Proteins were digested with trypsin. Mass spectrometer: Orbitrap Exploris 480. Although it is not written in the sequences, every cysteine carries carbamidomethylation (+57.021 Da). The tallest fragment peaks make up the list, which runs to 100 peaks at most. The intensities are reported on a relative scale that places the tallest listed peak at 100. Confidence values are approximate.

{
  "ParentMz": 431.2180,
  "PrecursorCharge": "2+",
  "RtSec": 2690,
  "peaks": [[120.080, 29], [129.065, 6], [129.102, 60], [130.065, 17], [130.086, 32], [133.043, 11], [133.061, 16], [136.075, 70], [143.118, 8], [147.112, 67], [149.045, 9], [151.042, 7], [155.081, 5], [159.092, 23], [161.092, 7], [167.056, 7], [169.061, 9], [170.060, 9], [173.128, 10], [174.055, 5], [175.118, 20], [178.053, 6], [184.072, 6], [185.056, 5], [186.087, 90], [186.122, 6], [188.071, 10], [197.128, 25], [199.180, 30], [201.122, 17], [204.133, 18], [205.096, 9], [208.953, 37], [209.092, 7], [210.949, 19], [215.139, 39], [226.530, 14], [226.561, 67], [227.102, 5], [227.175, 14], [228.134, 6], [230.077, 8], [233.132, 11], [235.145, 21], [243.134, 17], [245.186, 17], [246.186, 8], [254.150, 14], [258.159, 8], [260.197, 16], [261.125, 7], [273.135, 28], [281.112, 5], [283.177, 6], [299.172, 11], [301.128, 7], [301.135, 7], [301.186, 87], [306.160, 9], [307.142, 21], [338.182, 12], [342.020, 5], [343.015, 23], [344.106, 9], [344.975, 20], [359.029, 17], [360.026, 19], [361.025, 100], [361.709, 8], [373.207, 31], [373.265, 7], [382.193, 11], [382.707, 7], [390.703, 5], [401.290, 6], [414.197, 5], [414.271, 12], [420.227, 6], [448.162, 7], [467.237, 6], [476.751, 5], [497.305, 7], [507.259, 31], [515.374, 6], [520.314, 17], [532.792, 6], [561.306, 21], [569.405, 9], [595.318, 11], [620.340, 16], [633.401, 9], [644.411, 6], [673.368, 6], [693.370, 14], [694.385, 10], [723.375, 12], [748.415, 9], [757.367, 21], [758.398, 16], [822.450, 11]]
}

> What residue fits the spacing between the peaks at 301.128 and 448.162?
Peak-to-peak difference 147.034; matches methionine (M) with oxidation, residue mass 147.035.

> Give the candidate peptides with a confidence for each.
NWM[Oxidation]IPGK
Estimated probability: 0.98
Alternative assignments: nothing close

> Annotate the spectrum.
{"147.11": "y1", "204.13": "y2", "301.19": "y3", "414.27": "y4", "561.31": "y5", "301.13": "b2", "448.16": "b3", "129.10": "y1-H2O", "130.09": "y1-NH3", "186.12": "y2-H2O", "283.18": "y3-H2O", "497.31": "y5-CH4SO", "273.14": "a2", "159.09": "W immonium"}